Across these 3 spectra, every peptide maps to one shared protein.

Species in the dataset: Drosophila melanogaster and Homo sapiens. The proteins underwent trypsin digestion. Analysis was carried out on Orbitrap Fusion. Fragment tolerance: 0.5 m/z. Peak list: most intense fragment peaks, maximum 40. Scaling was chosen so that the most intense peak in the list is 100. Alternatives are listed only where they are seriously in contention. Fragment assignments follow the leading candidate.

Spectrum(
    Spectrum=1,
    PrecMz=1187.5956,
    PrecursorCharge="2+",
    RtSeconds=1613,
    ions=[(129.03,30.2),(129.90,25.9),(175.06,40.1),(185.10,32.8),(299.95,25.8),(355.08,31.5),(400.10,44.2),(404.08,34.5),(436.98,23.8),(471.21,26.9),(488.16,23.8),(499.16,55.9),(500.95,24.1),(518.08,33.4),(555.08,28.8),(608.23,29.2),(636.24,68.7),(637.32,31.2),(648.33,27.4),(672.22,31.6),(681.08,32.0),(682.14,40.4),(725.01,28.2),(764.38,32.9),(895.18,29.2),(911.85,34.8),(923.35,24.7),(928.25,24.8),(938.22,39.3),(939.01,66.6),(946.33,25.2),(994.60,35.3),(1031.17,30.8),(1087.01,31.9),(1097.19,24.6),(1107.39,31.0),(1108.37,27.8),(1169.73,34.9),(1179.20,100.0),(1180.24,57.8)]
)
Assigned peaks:
636.24 b6
499.16 b5
400.10 b4
175.06 y1
938.22 y16^2
404.08 y4
518.08 y5
764.38 b7
681.08 y6
637.32 b6 isotope
608.23 a6
895.18 b8
471.21 a5
923.35 y8
Assignment: GKDVVHQMSVQLEELYNGATR
P(correct): 98%
Next best: none found

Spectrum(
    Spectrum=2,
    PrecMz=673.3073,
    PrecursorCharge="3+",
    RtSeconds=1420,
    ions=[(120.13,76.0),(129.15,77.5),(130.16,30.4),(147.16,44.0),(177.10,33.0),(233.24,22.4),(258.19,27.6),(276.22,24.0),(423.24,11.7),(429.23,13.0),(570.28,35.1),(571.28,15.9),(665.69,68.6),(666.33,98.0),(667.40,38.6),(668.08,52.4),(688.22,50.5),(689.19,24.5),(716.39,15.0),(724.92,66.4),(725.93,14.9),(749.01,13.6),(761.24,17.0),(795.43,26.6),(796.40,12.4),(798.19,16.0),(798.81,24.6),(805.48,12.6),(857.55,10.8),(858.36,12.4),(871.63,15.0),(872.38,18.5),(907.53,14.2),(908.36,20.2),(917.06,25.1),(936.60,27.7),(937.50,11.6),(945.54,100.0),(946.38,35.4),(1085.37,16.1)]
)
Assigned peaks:
945.54 y17^2
129.15 y1-18
120.13 imm F
665.69 y10^2
724.92 b14^2
688.22 b8
147.16 y1
570.28 y4
936.60 b17^2 or y17-18^2
258.19 y2-18
795.43 y13^2
917.06 y16^2
798.81 b15^2
689.19 b8 isotope
276.22 y2
571.28 y4 isotope
429.23 b5
423.24 y3
Assignment: KGGADSGDFRNPMDFFEK
P(correct): 99%
Next best: none found

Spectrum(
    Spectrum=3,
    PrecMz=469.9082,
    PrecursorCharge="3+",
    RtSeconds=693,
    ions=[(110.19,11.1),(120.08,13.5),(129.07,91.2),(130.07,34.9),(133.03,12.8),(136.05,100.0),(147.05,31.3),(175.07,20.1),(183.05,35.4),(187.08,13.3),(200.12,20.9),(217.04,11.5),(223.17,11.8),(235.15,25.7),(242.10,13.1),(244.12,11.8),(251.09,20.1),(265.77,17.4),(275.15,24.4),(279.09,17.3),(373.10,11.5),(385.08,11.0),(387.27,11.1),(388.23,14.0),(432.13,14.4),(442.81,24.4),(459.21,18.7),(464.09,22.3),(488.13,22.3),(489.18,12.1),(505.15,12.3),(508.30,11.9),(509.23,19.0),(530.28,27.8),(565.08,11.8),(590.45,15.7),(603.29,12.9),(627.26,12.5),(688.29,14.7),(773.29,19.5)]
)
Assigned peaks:
136.05 imm Y
129.07 y1-18
147.05 y1
530.28 y5
442.81 y9-18^2
275.15 y2
488.13 b4-18
464.09 p-18^3
200.12 a2
773.29 y8
509.23 y10^2
459.21 y4
265.77 y5^2
388.23 y3
373.10 b3-18
387.27 y8^2
Assignment: QVYDEGGEAAIKK
P(correct): 99%
Next best: none found

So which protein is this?
DnaJ-like-2, isoform A (Droj2, Q9VFV9, Drosophila melanogaster).

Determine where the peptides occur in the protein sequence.
QVYDEGGEAAIKK (62-74), KGGADSGDFRNPMDFFEK (74-91), GKDVVHQMSVQLEELYNGATR (110-130).

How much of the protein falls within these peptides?
Sequence coverage is 13% (51 of 403 residues).